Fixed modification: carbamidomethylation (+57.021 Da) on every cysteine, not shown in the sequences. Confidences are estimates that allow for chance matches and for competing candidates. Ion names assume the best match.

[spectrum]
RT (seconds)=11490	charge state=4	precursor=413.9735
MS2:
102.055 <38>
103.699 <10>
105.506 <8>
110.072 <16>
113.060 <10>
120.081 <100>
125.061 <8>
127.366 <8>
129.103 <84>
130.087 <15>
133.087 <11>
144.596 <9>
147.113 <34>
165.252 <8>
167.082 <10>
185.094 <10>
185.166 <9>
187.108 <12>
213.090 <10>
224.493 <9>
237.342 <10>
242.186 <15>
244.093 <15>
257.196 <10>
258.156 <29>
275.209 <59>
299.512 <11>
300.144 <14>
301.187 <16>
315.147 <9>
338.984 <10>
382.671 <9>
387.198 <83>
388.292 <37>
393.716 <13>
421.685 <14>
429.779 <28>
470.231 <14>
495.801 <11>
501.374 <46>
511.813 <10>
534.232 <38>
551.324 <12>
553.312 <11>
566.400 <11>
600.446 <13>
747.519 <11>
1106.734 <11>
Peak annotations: 147.11 is y(1)+ | 275.21 is y(2)+ | 388.29 is y(3)+ | 501.37 is y(4)+ | 600.45 is y(5)+ | 747.52 is y(6)+ | 495.80 is y(8)++ | 258.16 is b(2)+ | 387.20 is b(3)+ | 534.23 is b(4)+ | 129.10 is y(1)-H2O+ | 130.09 is y(1)-NH3+ | 257.20 is y(2)-H2O+ | 429.78 is y(7)-H2O++ | 551.32 is y(9)-H2O++ | 242.19 is IK internal | 244.09 is EN internal | 102.06 is imm. E | 120.08 is imm. F
First choice: RTEM(+15.99)ENEFVLIKK
Confidence: 99%
Chemical formula: C72H121N19O23S | Mass error: +2.7 ppm | Matched intensity: 68% | Bond coverage: 10 of 12 | Source protein: Keratin, type II cytoskeletal 8 (KRT8, P05787) | Residues: 186-198 | Organism: Homo sapiens | Observed mass: 1651.865 Da | Order not shown by the fragments: R1-T2, N6-E7

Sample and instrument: Organism of origin: Homo sapiens. Conditions of this sample: material: colorectal tissue, microdissected cells (FFPE); clinical group: adenoma. The enzyme used for digestion was trypsin. For these spectra the fragmentation method was HCD.